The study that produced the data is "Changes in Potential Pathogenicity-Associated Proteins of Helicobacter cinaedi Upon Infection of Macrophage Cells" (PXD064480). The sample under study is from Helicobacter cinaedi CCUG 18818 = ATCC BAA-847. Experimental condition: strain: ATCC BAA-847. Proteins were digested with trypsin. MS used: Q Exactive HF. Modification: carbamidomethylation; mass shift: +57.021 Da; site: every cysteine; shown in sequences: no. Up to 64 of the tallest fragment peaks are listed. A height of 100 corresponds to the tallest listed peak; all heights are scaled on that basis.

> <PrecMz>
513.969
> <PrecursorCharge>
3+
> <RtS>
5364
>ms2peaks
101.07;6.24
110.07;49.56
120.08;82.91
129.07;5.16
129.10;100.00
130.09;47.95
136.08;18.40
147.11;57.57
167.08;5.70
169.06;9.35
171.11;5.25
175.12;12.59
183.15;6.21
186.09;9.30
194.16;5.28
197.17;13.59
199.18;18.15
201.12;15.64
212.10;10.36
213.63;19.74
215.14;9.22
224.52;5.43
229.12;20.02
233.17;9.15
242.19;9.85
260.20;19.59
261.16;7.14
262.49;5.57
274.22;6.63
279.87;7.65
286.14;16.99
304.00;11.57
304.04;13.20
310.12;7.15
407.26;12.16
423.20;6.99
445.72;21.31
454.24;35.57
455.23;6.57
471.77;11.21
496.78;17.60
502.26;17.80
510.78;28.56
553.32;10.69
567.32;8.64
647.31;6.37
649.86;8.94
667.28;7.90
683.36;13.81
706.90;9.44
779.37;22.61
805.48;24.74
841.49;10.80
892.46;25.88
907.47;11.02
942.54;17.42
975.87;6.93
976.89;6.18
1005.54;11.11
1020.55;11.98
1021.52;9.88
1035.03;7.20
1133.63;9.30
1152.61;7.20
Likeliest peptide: KLDLQHGDLIFIK [confident]
Formula: C72H118N18O19; Monoisotopic mass: 1538.8821 Da; Explained intensity: 64%; Backbone bonds with an ion: 8 of 12; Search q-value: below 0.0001; Neutral mass: 1538.885 Da; Residues the ladder does not order: K1-L2, D3-Q5, G7-D8
Ions assigned: immonium Q (101.07); immonium H (110.07); immonium F (120.08); y(1)-H2O (129.10); y(1)-NH3 (130.09); y(1) (147.11); int LD-CO (201.12); int LD (229.12); int IF-CO (233.17); b(2) (242.19); y(2) (260.20); int IF (261.16); int GDL (286.14); int HGD (310.12); y(3) (407.26); int HGDL (423.20); b(8)-NH3(2+) (445.72); b(8)(2+) (454.24); y(8)(2+) (471.77); b(9)-NH3(2+) (502.26); b(9)(2+) (510.78); b(10)(2+) (567.32); y(11)(2+) (649.86); y(7) (805.48); b(8) (907.47); y(8) (942.54); b(9) (1020.55); b(10) (1133.63)